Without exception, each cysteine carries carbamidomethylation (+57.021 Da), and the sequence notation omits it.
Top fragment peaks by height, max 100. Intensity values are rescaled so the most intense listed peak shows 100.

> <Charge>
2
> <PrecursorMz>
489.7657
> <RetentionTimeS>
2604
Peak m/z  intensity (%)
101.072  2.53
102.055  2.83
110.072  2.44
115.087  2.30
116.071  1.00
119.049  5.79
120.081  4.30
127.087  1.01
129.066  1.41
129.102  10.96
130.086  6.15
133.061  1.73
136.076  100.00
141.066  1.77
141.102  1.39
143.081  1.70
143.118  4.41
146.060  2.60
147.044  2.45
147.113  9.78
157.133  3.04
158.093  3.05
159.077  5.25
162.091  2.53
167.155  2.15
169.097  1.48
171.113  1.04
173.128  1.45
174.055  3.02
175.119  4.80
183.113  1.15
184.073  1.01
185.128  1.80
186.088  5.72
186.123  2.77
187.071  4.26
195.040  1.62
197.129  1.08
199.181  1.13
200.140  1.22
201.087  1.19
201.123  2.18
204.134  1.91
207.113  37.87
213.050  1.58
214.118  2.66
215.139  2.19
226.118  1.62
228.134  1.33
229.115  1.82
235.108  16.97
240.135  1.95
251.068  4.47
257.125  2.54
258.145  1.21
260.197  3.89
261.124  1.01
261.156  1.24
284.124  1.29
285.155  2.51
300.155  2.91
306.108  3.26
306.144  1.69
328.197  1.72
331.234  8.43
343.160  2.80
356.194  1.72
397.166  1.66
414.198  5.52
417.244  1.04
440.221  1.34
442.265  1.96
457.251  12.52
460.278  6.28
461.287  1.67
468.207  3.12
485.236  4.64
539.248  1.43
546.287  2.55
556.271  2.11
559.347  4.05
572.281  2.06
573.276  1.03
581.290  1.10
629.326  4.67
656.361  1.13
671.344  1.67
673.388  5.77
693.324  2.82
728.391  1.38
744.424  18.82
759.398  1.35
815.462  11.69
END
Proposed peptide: YAANVEALK
ID confidence: 99%
Modified residues: none
Chemical formula: C44H71N11O14
Calculated monoisotopic mass: 977.5182 Da
Error: -1.4 ppm
Cleavages seen: 8 of 8
Protein match: Uncharacterized protein (D9Q98_001862, A0A9D4TV81)
Position in protein: 82-90
Protein's organism: Chlorella vulgaris
Observed mass: 977.517 Da
Identified fragments: Imm-E 102.06, internal AA-CO 115.09, y1-H2O+ 129.10, y1-NH3+ 130.09, Imm-Y 136.08, internal AA 143.08, y1+ 147.11, internal AL-CO 157.13, internal AN-CO 158.09, internal AL 185.13, internal AN 186.09, internal NV-CO 186.12, internal EA 201.09, a2+ 207.11, internal NV 214.12, b2+ 235.11, internal AAN 257.13, y2+ 260.20, internal ANV 285.16, internal VEA 300.16, b3+ 306.14, y3+ 331.23, internal NVE 343.16, internal AANV 356.19, internal ANVE 414.20, y4-H2O+ 442.27, y4+ 460.28, y5+ 559.35, y6-NH3+ 656.36, y6+ 673.39, y7+ 744.42, y8+ 815.46

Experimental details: The sample comes from Chlorella vulgaris. Pellets bead-homogenised in TRIS/NaCl/TCEP buffer with CHAPS rinse; acetone precipitation, TCEP reduction, iodoacetamide alkylation, trypsin digestion, C18 stage-tip desalting; nano-LC reversed-phase C18 245 min gradient on Q Exactive, DDA Top10 HCD, label-free. Sample conditions: material: whole cells; treatment: spark discharge; extract: pellet; time: directly processed. Enzyme: trypsin. MS instrument: Q Exactive | fragmentation: HCD.